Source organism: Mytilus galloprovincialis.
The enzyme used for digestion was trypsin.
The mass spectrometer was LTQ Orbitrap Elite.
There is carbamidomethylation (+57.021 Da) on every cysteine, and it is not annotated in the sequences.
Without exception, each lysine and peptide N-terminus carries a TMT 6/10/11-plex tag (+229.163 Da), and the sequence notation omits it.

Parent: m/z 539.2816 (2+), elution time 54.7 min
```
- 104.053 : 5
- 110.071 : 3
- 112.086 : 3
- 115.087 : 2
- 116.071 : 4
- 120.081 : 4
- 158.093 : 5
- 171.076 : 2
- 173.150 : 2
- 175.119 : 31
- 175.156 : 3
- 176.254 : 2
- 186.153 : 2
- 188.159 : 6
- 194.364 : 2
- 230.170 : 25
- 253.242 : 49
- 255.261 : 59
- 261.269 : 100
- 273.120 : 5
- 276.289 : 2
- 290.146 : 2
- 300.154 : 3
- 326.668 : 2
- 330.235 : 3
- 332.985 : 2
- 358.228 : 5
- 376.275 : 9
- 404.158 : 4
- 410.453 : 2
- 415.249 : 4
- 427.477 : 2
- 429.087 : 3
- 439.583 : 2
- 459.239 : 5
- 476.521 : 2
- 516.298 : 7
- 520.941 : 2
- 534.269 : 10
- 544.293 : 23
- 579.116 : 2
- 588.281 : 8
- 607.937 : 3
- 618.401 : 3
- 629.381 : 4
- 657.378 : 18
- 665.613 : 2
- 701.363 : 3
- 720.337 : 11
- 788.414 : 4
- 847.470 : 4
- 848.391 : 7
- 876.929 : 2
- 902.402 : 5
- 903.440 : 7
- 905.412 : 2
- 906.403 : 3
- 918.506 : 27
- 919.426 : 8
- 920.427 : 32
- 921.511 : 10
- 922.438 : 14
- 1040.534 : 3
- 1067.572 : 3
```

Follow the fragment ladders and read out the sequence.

A neutral mass of 1076.549 Da follows from the precursor at m/z 539.2816 with charge 2+.

In the y series, reading runs from the C-terminus and begins at water plus a proton (19.018):
y1 175.119: +156.101 = R
y2 290.146: +115.027 = D
y4 534.269: +244.123 = a gap that may be F + P, or L/I + M (this step gives no order)
y(n) 720.337: +186.068 = a gap that may be W, or A + D, or E + G (this step gives no order)
Subtract the last y ion from the whole peptide (MH+): 357.22 = Q with the terminal +229.16

Take a proton (1.007) as the start and read the b series from the N-terminus:
b1 358.228: +357.221 = Q with the terminal +229.16
b2 415.249: +57.021 = G
b3 544.293: +129.044 = E
b4 657.378: +113.085 = L/I
b5 788.414: +131.036 = M
b6 903.440: +115.026 = D
The gap from the last b ion to the whole peptide (MH+, less water) is 156.11, which corresponds to R

With a calculated mass of 1076.549 Da, QGELMDR is the matched peptide. These steps cannot tell L from I.

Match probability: 99%
Fragment assignments: 104.053 immonium M, 112.086 immonium R-NH3, 158.093 y1-NH3, 175.119 y1, 230.170 tag ion, 273.120 y2-NH3, 290.146 y2, 300.154 GEL internal, 330.235 a1, 358.228 b1, 404.158 y3-NH3, 415.249 b2, 516.298 a3, 534.269 y4, 544.293 b3, 629.381 a4, 657.378 b4, 720.337 y6, 788.414 b5, 903.440 b6